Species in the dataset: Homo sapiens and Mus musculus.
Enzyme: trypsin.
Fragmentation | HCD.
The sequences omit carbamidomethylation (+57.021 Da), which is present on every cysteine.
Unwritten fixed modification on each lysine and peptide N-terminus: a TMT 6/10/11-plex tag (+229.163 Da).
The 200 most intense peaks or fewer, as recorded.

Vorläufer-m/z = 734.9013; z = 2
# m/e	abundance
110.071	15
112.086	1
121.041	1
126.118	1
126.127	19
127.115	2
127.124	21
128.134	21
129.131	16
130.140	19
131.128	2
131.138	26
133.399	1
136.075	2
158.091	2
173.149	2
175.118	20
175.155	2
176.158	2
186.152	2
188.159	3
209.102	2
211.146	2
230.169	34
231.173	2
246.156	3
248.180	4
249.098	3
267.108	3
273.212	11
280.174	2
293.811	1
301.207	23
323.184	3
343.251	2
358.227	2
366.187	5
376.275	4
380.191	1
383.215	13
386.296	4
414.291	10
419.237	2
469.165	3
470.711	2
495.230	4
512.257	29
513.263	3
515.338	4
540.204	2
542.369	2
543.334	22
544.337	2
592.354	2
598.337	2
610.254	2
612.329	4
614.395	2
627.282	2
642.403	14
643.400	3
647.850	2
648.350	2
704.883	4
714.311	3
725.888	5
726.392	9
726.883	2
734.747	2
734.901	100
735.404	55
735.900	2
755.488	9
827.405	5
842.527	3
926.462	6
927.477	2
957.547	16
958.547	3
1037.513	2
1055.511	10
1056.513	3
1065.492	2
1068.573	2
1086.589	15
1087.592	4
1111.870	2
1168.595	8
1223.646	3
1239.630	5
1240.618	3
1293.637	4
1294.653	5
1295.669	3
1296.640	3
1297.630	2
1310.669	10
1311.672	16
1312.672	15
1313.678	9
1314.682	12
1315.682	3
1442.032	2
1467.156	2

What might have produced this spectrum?
AIEVLSDEHAR - 99%

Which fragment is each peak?
110.07 -> imm. H, 112.09 -> imm. R-NH3, 126.12 -> reporter ion, 126.13 -> reporter ion, 127.12 -> reporter ion, 128.13 -> reporter ion, 129.13 -> reporter ion, 130.14 -> reporter ion, 131.14 -> reporter ion, 158.09 -> y1-NH3, 175.12 -> y1, 209.10 -> int(HA), 230.17 -> intact tag, 231.17 -> intact tag M+1, 246.16 -> y2, 249.10 -> int(EH-H2O), 267.11 -> int(EH), 273.21 -> a1, 301.21 -> b1, 366.19 -> y3-NH3, 383.22 -> y3, 386.30 -> a2, 414.29 -> b2, 469.17 -> int(SDEH), 495.23 -> y4-NH3, 512.26 -> y4, 513.26 -> y4 M+1, 515.34 -> a3, 543.33 -> b3, 544.34 -> b3 M+1, 610.25 -> y5-NH3, 612.33 -> b9^2, 627.28 -> y5, 642.40 -> b4, 647.85 -> b10^2, 648.35 -> b10^2 M+1, 714.31 -> y6, 725.89 -> p-H2O^2, 726.39 -> p-NH3^2, 734.90 -> p^2, 735.40 -> p^2 M+1, 735.90 -> p^2 M+2, 755.49 -> b5, 827.41 -> y7, 842.53 -> b6, 926.46 -> y8, 957.55 -> b7, 958.55 -> b7 M+1, 1037.51 -> y9-H2O, 1055.51 -> y9, 1056.51 -> y9 M+1, 1068.57 -> b8-H2O, 1086.59 -> b8, 1087.59 -> b8 M+1, 1168.60 -> y10, 1223.65 -> b9

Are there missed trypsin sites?
None.

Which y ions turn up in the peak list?
y1, y2, y3, y4, y5, y6, y7, y8, y9 and y10.

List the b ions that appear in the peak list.
b1, b2, b3, b4, b5, b6, b7, b8, b9 and b10.

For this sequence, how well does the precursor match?
Compared with the calculated m/z (734.9015), the error amounts to -0.3 ppm.